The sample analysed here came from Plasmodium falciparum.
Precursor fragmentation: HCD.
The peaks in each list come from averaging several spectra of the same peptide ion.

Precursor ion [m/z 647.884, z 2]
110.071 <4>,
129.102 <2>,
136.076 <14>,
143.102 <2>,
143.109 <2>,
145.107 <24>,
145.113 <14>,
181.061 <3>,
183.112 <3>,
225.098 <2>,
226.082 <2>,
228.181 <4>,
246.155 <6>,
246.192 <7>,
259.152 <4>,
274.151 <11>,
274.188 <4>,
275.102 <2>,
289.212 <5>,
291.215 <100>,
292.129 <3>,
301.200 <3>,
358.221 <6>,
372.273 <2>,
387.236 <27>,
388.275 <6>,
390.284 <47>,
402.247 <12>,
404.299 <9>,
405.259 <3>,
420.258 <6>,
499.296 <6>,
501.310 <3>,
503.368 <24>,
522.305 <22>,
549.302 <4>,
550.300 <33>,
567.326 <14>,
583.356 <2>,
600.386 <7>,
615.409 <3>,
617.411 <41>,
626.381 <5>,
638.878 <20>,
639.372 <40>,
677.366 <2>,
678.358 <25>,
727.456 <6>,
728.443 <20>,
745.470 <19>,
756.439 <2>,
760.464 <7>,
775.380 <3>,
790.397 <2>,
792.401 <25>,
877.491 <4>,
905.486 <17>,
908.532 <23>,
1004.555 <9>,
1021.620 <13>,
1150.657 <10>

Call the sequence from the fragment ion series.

The precursor m/z of 647.884 at charge 2+ translates to a neutral mass of 1293.753 Da.

y-ion series, C-terminus onward, starting at 19.018 (water plus a proton):
y1 291.215: +272.197 = K(+144.10)
y2 390.284: +99.069 = V
y3 503.368: +113.084 = L/I
y4 617.411: +114.043 = N
y5 745.470: +128.059 = Q
y6 908.532: +163.062 = Y
y7 1021.620: +113.088 = L/I
Between the last y ion and the whole peptide (MH+): 273.14 = E with the terminal +144.10

Take a proton (1.007) as the start and read the b series from the N-terminus:
b1 274.151: +273.144 = E with the terminal +144.10
b2 387.236: +113.085 = L/I
b3 550.300: +163.064 = Y
b4 678.358: +128.058 = Q
b5 792.401: +114.043 = N
b6 905.486: +113.085 = L/I
b7 1004.555: +99.069 = V
Going from the last b ion to the whole peptide (MH+ minus water): 272.20 = K(+144.10)

For the matched peptide, (itraq4)-ELYQNLVK(itraq4), the calculated mass is 1293.754 Da. These steps cannot tell L from I.

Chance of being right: 0.99
Ions assigned: 136.076: immonium Y; 145.107: tag ion; 246.155: a(1); 274.151: b(1); 274.188: y(1)-NH3; 291.215: y(1); 292.129: int(YQ); 372.273: y(2)-H2O; 387.236: b(2); 390.284: y(2); 503.368: y(3); 522.305: a(3); 550.300: b(3); 600.386: y(4)-NH3; 617.411: y(4); 638.878: precursor-H2O++; 639.372: precursor-NH3++; 678.358: b(4); 728.443: y(5)-NH3; 745.470: y(5); 775.380: b(5)-NH3; 792.401: b(5); 877.491: a(6); 905.486: b(6); 908.532: y(6); 1004.555: b(7); 1021.620: y(7)